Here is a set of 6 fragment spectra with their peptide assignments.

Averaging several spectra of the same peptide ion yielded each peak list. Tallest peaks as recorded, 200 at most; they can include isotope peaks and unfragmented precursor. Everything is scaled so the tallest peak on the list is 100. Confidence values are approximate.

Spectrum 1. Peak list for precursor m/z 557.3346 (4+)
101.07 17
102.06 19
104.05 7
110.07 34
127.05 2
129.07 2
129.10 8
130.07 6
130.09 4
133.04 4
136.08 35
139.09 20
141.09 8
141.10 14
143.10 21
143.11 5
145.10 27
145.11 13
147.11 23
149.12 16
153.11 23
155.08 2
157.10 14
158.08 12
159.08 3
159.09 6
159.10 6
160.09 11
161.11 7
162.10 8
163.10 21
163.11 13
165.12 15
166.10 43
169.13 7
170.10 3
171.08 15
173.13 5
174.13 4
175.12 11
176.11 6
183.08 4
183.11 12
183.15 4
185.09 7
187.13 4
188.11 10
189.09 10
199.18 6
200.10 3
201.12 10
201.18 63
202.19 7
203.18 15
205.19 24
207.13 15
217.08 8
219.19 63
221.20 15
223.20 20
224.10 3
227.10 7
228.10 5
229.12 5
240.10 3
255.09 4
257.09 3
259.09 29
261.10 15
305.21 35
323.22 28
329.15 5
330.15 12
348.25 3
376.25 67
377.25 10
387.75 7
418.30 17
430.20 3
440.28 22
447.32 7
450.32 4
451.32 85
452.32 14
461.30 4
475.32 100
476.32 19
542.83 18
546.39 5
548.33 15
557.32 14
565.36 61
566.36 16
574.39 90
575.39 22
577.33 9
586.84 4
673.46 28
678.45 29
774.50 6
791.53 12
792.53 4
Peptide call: [+304.2054]-AVVVTSGTTSEVLLNK[+304.2054]
Certainty: 0.99
Protein's organism: Escherichia coli
Order taken from the database: S6-V12
Annotation:
- 102.06: imm. E
- 305.21: tag ion
- 348.25: a1
- 376.25: b1
- 377.25: b1+i
- 387.75: y4-17^2
- 440.28: int(VLLN)
- 447.32: a2
- 451.32: y1
- 452.32: y1+i
- 475.32: b2
- 476.32: b2+i
- 546.39: a3
- 548.33: y2-17
- 565.36: y2
- 566.36: y2+i
- 574.39: b3
- 575.39: b3+i
- 673.46: b4
- 678.45: y3
- 774.50: b5
- 791.53: y4
- 792.53: y4+i

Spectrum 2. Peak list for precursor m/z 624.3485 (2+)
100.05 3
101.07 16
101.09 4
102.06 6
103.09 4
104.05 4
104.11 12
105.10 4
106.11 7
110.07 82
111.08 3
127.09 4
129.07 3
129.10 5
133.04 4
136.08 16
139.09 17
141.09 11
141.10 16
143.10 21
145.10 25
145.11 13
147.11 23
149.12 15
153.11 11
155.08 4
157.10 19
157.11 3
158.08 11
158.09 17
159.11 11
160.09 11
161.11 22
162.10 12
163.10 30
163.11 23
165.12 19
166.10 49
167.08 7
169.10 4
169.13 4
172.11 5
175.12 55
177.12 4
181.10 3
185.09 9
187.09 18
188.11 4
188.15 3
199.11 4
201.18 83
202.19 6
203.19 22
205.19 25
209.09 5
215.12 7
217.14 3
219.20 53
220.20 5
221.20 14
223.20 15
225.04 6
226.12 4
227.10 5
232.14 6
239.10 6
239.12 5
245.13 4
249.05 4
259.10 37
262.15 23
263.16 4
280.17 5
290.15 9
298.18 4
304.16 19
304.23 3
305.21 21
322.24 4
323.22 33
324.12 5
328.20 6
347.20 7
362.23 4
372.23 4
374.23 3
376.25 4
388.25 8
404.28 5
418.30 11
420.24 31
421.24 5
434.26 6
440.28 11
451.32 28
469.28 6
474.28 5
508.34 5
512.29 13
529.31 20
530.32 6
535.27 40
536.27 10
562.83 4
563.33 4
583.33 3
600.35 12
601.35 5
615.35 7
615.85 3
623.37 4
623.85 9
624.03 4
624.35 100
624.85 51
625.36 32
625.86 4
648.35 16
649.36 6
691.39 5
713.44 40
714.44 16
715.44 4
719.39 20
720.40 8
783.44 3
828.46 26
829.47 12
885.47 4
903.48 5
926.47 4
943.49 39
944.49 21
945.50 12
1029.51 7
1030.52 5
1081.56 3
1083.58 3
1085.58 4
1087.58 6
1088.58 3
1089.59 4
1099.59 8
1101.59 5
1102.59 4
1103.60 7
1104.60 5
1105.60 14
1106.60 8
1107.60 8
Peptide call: [+304.2054]-DDLAPSLGR
Certainty: 0.99
Protein's organism: Escherichia coli
Order taken from the database: P5-S6
Annotation:
- 157.11: y1-18
- 158.09: y1-17
- 175.12: y1
- 215.12: y2-17
- 232.14: y2
- 280.17: int(PSL-18)
- 298.18: int(PSL)
- 305.21: tag ion
- 328.20: y3-17
- 420.24: b1
- 421.24: b1+i
- 512.29: y5-17
- 529.31: y5
- 530.32: y5+i
- 535.27: b2
- 536.27: b2+i
- 583.33: y6-17
- 600.35: y6
- 601.35: y6+i
- 615.35: precursor-18^2
- 615.85: precursor-18^2+i
- 624.35: precursor^2
- 624.85: precursor^2+i
- 625.36: precursor^2+2i
- 625.86: precursor^2+3i
- 648.35: b3
- 649.36: b3+i
- 691.39: a4
- 713.44: y7
- 714.44: y7+i
- 715.44: y7+2i
- 719.39: b4
- 720.40: b4+i
- 828.46: y8
- 829.47: y8+i
- 885.47: b6-18
- 903.48: b6

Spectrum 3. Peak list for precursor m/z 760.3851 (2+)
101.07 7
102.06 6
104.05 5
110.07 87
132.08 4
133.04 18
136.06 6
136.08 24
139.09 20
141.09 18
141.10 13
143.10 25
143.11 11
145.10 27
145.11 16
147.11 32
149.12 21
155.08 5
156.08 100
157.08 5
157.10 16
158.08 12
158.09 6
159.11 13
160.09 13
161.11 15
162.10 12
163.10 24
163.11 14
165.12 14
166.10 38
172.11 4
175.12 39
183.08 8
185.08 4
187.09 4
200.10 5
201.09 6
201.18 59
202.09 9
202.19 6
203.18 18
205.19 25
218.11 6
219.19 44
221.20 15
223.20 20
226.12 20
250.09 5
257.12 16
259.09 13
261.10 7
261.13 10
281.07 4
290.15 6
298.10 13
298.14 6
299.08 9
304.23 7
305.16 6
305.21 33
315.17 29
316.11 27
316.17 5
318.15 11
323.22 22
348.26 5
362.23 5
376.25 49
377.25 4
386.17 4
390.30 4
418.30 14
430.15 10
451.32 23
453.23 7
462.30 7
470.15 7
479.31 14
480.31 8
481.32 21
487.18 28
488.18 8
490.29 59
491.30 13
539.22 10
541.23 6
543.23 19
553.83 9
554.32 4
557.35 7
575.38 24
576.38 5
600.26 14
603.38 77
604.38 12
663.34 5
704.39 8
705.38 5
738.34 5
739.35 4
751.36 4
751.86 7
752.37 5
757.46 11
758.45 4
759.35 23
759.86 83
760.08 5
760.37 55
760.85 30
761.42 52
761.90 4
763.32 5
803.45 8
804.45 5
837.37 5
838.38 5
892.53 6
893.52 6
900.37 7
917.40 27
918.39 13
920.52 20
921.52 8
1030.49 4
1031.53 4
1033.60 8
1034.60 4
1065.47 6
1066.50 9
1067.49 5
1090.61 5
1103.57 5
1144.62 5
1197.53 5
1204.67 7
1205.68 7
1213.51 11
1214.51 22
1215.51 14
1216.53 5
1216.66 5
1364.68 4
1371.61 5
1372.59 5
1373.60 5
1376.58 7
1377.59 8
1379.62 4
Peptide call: [+304.2054]-ANLPGYLGNC[+57.0215]H
Certainty: 0.99
Protein's organism: Escherichia coli
Order taken from the database: P4-G5
Annotation:
- 110.07: imm. H
- 133.04: imm. C(cam)
- 136.08: imm. Y
- 156.08: y1
- 157.08: y1+i
- 298.10: y2-18
- 305.21: tag ion
- 316.11: y2
- 318.15: int(PGY)
- 348.26: a1
- 376.25: b1
- 377.25: b1+i
- 430.15: y3
- 462.30: a2
- 470.15: y4-17
- 487.18: y4
- 488.18: y4+i
- 490.29: b2
- 491.30: b2+i
- 575.38: a3
- 576.38: a3+i
- 600.26: y5
- 603.38: b3
- 604.38: b3+i
- 751.86: precursor-17^2
- 752.37: precursor-17^2+i
- 757.46: b5
- 758.45: b5+i
- 763.32: y6
- 892.53: a6
- 893.52: a6+i
- 900.37: y8-17
- 917.40: y8
- 918.39: y8+i
- 920.52: b6
- 921.52: b6+i
- 1030.49: y9
- 1033.60: b7
- 1034.60: b7+i
- 1090.61: b8
- 1204.67: b9
- 1205.68: b9+i
- 1364.68: b10

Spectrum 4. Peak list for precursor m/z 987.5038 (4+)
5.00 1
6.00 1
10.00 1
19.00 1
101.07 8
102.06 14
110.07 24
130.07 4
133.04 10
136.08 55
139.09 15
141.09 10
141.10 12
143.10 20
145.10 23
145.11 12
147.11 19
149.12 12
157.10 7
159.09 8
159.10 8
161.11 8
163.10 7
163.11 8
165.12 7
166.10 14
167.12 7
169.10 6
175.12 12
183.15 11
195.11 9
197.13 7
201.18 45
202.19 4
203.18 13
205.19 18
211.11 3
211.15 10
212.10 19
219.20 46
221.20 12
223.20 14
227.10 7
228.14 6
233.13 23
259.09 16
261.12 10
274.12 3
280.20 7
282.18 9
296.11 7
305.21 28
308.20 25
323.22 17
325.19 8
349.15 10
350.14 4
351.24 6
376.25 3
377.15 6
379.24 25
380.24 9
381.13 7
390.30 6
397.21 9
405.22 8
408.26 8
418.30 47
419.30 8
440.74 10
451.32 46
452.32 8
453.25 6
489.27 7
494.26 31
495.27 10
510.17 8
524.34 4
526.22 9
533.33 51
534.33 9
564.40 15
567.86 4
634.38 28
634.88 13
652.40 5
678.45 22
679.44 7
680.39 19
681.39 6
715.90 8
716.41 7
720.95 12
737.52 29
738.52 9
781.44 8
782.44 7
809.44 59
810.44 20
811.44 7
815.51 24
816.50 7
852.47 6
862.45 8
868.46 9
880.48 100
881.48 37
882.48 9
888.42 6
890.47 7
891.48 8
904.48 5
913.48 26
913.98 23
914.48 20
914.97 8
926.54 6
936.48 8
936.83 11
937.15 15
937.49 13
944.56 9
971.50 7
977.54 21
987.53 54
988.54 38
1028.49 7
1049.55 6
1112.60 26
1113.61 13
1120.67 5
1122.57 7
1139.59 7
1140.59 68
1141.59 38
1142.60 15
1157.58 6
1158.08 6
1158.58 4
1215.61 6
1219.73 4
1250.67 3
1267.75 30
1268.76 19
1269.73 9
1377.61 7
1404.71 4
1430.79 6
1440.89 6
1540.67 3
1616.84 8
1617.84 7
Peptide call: [+304.2054]-IDFEAPYPPLAN[+0.9840]GGFIC[+57.0215]YGEYPNIQHNLK[+304.2054]
Certainty: 0.99
Protein's organism: Escherichia coli
Order taken from the database: P8-N12, G13-C17, Y18-E20, P22-Q25
Annotation:
- 101.07: imm. Q
- 102.06: imm. E
- 110.07: imm. H
- 133.04: imm. C(cam)
- 136.08: imm. Y
- 141.10: int(AP-28)
- 167.12: int(PP-28)
- 169.10: int(AP)
- 183.15: int(PL-28)
- 195.11: int(PP)
- 211.15: int(PL)
- 212.10: int(PN)
- 228.14: int(NI)
- 233.13: int(PY-28)
- 261.12: int(PY)
- 274.12: int(IC[+57.0215])
- 282.18: int(PLA)
- 305.21: tag ion
- 308.20: int(PPL)
- 325.19: int(PNI)
- 350.14: int(YGE)
- 377.15: int(N[+0.9840]GGF)
- 379.24: int(PPLA)
- 380.24: int(PPLA)+i
- 381.13: int(C[+57.0215]YG)
- 390.30: a1
- 397.21: int(PLAN[+0.9840])
- 408.26: y4^2
- 418.30: b1
- 419.30: b1+i
- 451.32: y1
- 452.32: y1+i
- 453.25: int(PNIQ)
- 494.26: int(PPLAN[+0.9840])
- 495.27: int(PPLAN[+0.9840])+i
- 510.17: int(C[+57.0215]YGE)
- 533.33: b2
- 534.33: b2+i
- 564.40: y2
- 634.38: y8^2
- 634.88: y8^2+i
- 652.40: a3
- 678.45: y3
- 679.44: y3+i
- 680.39: b3
- 681.39: b3+i
- 715.90: y9^2
- 716.41: y9^2+i
- 781.44: a4
- 782.44: a4+i
- 809.44: b4
- 810.44: b4+i
- 811.44: b4+2i
- 815.51: y4
- 816.50: y4+i
- 852.47: a5
- 862.45: b5-18
- 880.48: b5
- 881.48: b5+i
- 882.48: b5+2i
- 890.47: y12^2
- 926.54: y5-17
- 936.48: y22^3
- 977.54: b6
- 1112.60: a7
- 1113.61: a7+i
- 1122.57: b7-18
- 1140.59: b7
- 1141.59: b7+i
- 1142.60: b7+2i
- 1157.58: y17^2
- 1158.08: y17^2+i
- 1158.58: y17^2+2i
- 1267.75: y8
- 1268.76: y8+i
- 1430.79: y9

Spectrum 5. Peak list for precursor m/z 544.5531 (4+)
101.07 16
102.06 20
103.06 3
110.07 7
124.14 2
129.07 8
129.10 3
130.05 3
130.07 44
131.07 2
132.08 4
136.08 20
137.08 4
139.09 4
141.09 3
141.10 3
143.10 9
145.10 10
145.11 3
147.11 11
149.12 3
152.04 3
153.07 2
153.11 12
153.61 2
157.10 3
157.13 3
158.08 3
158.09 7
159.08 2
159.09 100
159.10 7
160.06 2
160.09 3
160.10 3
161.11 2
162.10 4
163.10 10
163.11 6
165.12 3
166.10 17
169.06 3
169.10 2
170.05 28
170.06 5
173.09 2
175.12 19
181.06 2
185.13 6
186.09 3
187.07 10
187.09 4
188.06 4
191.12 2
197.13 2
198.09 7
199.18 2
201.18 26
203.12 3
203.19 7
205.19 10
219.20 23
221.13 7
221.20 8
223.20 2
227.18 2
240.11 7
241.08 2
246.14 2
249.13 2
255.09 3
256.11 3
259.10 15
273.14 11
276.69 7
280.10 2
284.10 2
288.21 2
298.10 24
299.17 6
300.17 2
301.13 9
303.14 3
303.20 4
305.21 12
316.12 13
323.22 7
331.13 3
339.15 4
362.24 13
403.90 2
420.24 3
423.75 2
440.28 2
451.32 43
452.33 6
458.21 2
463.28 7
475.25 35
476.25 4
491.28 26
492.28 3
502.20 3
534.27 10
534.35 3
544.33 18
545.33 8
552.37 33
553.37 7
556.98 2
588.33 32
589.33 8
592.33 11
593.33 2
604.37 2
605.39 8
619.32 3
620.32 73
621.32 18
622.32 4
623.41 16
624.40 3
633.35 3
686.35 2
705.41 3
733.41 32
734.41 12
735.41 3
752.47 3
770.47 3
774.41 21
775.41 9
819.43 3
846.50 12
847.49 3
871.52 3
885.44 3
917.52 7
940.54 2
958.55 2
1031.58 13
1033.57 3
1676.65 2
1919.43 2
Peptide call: [+304.2054]-GEEILANWSTFATK[+304.2054]
Certainty: 0.99
Protein's organism: Escherichia coli
Order taken from the database: none
Annotation:
- 102.06: imm. E
- 159.09: imm. W
- 276.69: y2^2
- 299.17: int(LAN)
- 300.17: int(LAN)+i
- 303.20: y3-18^2
- 305.21: tag ion
- 362.24: b1
- 451.32: y1
- 452.33: y1+i
- 463.28: a2
- 491.28: b2
- 492.28: b2+i
- 534.35: y2-18
- 552.37: y2
- 553.37: y2+i
- 592.33: a3
- 593.33: a3+i
- 605.39: y3-18
- 620.32: b3
- 621.32: b3+i
- 622.32: b3+2i
- 623.41: y3
- 624.40: y3+i
- 705.41: a4
- 733.41: b4
- 734.41: b4+i
- 735.41: b4+2i
- 752.47: y4-18
- 770.47: y4
- 846.50: b5
- 847.49: b5+i
- 871.52: y5
- 917.52: b6
- 940.54: y6-18
- 958.55: y6
- 1031.58: b7

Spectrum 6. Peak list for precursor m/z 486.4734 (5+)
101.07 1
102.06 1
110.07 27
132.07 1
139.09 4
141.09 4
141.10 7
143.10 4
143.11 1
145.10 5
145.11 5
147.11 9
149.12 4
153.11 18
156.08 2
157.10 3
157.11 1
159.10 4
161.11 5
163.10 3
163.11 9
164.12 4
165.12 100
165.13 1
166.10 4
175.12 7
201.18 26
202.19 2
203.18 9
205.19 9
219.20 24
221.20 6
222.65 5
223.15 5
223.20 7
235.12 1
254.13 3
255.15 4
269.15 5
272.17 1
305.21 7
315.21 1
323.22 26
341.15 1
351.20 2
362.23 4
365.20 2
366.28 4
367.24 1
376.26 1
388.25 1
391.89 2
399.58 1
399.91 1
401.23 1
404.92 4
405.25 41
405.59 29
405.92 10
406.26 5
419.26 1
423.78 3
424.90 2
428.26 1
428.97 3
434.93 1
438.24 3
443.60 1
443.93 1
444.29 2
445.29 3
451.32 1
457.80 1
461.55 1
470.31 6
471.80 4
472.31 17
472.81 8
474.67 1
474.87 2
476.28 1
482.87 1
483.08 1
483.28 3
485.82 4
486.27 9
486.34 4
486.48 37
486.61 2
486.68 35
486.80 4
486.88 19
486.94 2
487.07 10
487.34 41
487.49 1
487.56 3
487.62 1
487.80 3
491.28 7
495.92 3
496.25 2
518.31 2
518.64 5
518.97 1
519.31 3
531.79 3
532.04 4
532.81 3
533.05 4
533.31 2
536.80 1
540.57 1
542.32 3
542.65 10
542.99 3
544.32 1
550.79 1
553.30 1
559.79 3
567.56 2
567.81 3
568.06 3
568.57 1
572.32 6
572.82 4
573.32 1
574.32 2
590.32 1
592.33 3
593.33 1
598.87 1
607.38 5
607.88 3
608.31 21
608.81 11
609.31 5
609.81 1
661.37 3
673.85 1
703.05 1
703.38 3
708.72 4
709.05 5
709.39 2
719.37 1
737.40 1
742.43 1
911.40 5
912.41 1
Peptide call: [+304.2054]-GGGNERPQN[+0.9840]NRPAAK[+304.2054]PR
Certainty: 0.95
Protein's organism: Escherichia coli
Order taken from the database: P7-Q8, A14-K15
Annotation:
- 101.07: imm. Q
- 102.06: imm. E
- 157.11: y1-18
- 175.12: y1
- 255.15: y2-17
- 272.17: y2
- 305.21: tag ion
- 315.21: y6^3
- 341.15: int(PQN[+0.9840])
- 362.23: b1
- 367.24: y7^3
- 388.25: y4^2
- 405.25: y8^3
- 405.59: y8^3+i
- 405.92: y8^3+2i
- 406.26: y8^3+3i
- 419.26: b2
- 423.78: y5^2
- 438.24: b6^2
- 443.60: y9^3
- 443.93: y9^3+i
- 472.31: y6^2
- 472.81: y6^2+i
- 476.28: b3
- 482.87: precursor-18^5
- 483.08: precursor-17^5
- 483.28: precursor-17^5+i
- 486.48: precursor^5
- 486.68: precursor^5+i
- 486.88: precursor^5+2i
- 487.07: precursor^5+3i
- 495.92: b11^3
- 496.25: b11^3+i
- 518.64: y11^3
- 518.97: y11^3+i
- 550.79: b8^2
- 572.32: b4-18
- 573.32: b4-18+i
- 590.32: b4
- 598.87: y8-17^2
- 607.38: y8^2
- 607.88: y8^2+i
- 608.31: b9^2
- 608.81: b9^2+i
- 609.31: b9^2+2i
- 609.81: b9^2+3i
- 719.37: b5

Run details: The material is from Escherichia coli. Acquired with HCD fragmentation.